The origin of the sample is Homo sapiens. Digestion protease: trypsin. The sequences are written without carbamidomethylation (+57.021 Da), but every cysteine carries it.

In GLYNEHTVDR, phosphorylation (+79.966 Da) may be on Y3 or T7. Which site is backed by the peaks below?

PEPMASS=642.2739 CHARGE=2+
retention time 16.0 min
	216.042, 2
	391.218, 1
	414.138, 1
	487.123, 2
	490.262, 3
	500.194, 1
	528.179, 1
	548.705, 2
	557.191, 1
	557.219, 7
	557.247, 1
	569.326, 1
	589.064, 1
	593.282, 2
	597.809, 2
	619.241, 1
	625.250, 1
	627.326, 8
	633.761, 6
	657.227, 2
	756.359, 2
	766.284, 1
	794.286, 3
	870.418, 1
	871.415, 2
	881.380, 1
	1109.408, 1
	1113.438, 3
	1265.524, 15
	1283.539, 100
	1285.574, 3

With the modification at Y3, the peptide reads GLY[+79.9663]NEHTVDR. Ion(s) y4 at 490.262, y5 at 627.326 and b6 at 794.286: match for Y3, no match for T7.

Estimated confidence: 99%
Peak annotations: 216.04 (Y(ph) immonium), 414.14 (b3), 487.12 (internal Y[+79.9663]NE), 490.26 (y4), 500.19 (a4), 528.18 (b4), 548.71 (y8-NH3²⁺), 557.22 (y8²⁺), 593.28 (parent-H3PO4²⁺), 627.33 (y5), 633.76 (parent-NH3²⁺), 657.23 (b5), 756.36 (y6), 794.29 (b6), 870.42 (y7), 1109.41 (b9), 1113.44 (y8), 1283.54 (parent)